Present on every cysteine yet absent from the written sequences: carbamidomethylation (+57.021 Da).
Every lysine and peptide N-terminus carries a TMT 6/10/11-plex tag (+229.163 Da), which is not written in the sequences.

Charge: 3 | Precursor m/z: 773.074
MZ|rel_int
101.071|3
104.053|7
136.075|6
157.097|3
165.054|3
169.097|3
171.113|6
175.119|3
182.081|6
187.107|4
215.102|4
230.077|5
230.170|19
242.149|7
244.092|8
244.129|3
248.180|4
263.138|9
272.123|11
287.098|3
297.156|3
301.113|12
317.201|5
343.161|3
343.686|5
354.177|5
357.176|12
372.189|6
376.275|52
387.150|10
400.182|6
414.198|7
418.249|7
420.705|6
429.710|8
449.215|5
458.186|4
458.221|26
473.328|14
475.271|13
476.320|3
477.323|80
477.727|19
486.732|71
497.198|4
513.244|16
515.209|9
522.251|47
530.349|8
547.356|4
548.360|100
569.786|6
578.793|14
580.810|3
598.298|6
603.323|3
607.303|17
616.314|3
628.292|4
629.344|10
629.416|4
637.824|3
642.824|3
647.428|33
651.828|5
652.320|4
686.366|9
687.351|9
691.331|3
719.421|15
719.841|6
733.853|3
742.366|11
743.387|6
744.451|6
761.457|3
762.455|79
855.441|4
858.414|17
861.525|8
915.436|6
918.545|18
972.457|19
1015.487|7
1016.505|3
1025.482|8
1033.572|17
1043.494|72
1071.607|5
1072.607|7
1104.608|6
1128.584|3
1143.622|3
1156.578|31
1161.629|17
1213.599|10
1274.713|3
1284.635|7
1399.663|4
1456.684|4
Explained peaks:
mz,ion
376.275,y1
477.323,y2
548.360,y3
647.428,y4
762.455,y5
861.525,y6
918.545,y7
1033.572,y8
1104.608,y9
1161.629,y10
1274.713,y11
317.201,b1
418.249,b2
475.271,b3
629.344,b5
686.366,b6
743.387,b7
858.414,b8
915.436,b9
972.457,b10
1043.494,b11
1156.578,b12
1213.599,b13
1284.635,b14
1399.663,b15
1456.684,b16
530.349,y3-H2O
629.416,y4-H2O
744.451,y5-H2O
1143.622,y10-H2O
1025.482,b11-H2O
1128.584,a12
157.097,int(GV)
171.113,int(LG)
187.107,int(VN[+0.9840]-CO)
215.102,int(VN[+0.9840])
230.077,int(GGD)
242.149,int(GAL)
244.092,int(GAD)
272.123,int(DGV)
287.098,int(GGGD)
301.113,int(DGGA)
343.161,int(ADGV)
357.176,int(LGAD)
387.150,int(DGVN[+0.9840])
230.170,tag ion
Interpretation: STGPGGGDGGALGADGVN[+0.9840]VATK, 0.99
Backbone bonds with an ion: 20 of 21
Order taken from the database: P4-G5

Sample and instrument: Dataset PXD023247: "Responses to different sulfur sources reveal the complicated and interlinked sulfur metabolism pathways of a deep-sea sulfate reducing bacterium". Species sampled: Oceanidesulfovibrio marinus. Experimental condition: run type: fraction series; strain: CS1; material: cells. Digestion: trypsin. The instrument in this experiment was Q Exactive Plus; ions were fragmented by HCD.